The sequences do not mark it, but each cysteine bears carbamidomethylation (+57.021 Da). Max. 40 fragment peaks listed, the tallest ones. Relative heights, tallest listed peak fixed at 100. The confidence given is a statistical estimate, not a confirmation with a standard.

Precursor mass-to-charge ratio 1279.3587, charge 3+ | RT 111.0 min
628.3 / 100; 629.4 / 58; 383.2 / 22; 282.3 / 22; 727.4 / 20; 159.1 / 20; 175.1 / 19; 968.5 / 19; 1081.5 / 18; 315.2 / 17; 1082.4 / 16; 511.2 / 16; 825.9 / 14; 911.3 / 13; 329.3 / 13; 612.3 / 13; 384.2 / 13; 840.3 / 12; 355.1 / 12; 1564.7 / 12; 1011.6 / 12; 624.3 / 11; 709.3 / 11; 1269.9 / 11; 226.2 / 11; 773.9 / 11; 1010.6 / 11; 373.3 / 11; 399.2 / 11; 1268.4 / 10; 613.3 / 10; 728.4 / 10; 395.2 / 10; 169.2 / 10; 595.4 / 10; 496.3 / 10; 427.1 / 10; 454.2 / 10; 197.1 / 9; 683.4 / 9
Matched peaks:
- y1 +R, 175.1
- y6, 628.3
- y7 +V, 727.4
- y9 +QL, 968.5
- y30^2+, 1564.7
- b4, 315.2
- b7^2+ +QHE, 355.1
- b9 +TT, 911.3
- b11 +VA, 1081.5
- b15^2+, 825.9
- y3-H2O, 399.2
- b7 or y7-H2O, 709.3
- y7 iso1, 728.4
- b11 iso1, 1082.4
Best match: SVAGQHETTVAWPVWQTPLALPAGLGTVQLVPGGELR - very likely
PTMs: none
Elemental formula: C175H275N47O50
Monoisotopic mass: 3835.0421 Da
Precursor mass error: +3.2 ppm
Bonds covered: 9 of 36
Measured neutral mass: 3835.054 Da
Stretches of unproven order: S1-G4, Q5-E7, V10-A11, W12-W15, Q16-V28, Q29-L30, P32-L36

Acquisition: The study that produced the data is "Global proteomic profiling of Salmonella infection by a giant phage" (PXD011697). The sample material stems from Salmonella phage SPN3US. Sample details: material: cells; medium: M9CA medium with glucose. Protein digestion was performed with trypsin. Spectra were acquired on Orbitrap Fusion Lumos. Fragments were measured at unit resolution, so match them within 0.5 m/z.